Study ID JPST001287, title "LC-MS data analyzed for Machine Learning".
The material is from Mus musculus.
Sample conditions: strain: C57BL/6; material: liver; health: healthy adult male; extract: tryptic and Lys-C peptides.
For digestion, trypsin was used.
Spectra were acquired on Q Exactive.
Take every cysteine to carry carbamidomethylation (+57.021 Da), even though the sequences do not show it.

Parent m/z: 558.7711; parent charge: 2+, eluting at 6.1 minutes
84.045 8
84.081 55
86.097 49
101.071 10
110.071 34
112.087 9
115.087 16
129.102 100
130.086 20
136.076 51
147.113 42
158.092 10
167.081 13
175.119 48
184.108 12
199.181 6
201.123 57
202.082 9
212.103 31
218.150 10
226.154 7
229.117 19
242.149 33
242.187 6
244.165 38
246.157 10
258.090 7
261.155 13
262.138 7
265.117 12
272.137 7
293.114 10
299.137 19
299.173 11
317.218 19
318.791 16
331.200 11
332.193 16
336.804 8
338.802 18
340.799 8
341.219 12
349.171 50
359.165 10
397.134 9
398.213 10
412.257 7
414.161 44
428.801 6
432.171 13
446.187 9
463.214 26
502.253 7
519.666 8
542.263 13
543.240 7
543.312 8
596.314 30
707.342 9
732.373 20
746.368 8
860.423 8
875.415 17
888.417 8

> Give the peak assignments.
147.113 = y(1) +K, 261.155 = y(3) +GG, 398.213 = y(4) +H, 596.314 = y(6) +PT, 888.417 = y(8) +YE, 229.117 = b(2) +DL, 129.102 = y(1)-H2O, 130.086 = y(1)-NH3, 707.342 = y(7)-H2O, 201.123 = a(2), 84.045 = imm E-H2O, 84.081 = imm K-NH3, 86.097 = imm L/I, 110.071 = imm H, 136.076 = imm Y

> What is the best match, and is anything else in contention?
  DLYEPTHGGK (very strong)

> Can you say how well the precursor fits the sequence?
From the calculated m/z, 558.7696, an error of +2.6 ppm follows.

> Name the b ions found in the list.
b2.

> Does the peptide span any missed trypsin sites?
None.

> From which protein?
Bifunctional 3'-phosphoadenosine 5'-phosphosulfate synthase 2 (Papss2, O88428), residues 531 to 540 (not unique: other genes encoding it, 1).